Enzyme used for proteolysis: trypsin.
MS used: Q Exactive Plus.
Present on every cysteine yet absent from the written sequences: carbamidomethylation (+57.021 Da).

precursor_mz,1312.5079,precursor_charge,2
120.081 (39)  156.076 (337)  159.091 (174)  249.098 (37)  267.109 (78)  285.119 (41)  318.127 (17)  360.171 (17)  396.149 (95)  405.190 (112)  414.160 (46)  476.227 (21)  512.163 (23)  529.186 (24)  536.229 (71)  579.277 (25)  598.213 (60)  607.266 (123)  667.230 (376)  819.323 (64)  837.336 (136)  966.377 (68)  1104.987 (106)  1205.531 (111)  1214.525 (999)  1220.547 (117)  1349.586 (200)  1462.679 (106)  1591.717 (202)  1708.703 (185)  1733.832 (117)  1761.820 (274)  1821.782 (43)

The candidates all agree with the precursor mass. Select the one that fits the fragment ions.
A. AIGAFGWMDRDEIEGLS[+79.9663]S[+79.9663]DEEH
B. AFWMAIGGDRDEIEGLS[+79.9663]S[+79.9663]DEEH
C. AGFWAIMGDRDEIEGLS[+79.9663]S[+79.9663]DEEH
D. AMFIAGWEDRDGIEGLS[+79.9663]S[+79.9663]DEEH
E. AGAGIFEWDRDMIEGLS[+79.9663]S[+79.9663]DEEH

B, peptide AFWMAIGGDRDEIEGLS[+79.9663]S[+79.9663]DEEH. Matching the b and y ions to the spectrum gives 9 for A, 12 for B, 9 for C, 8 for D and 8 for E.

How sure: almost certain
Fragment annotation:
156.076 y1 +H
285.119 y2 +E
414.160 y3 +E
529.186 y4 +D
405.190 b3 +AFW
536.229 b4 +M
607.266 b5 +A
1220.547 b11
1349.586 b12 +E
1462.679 b13 +I
1591.717 b14 +E
1761.820 b16 +GL
267.109 y2-H2O
396.149 y3-H2O
598.213 y5-H3PO4
579.277 a5
1733.832 a16
318.127 internal WM
120.081 F immonium
159.091 W immonium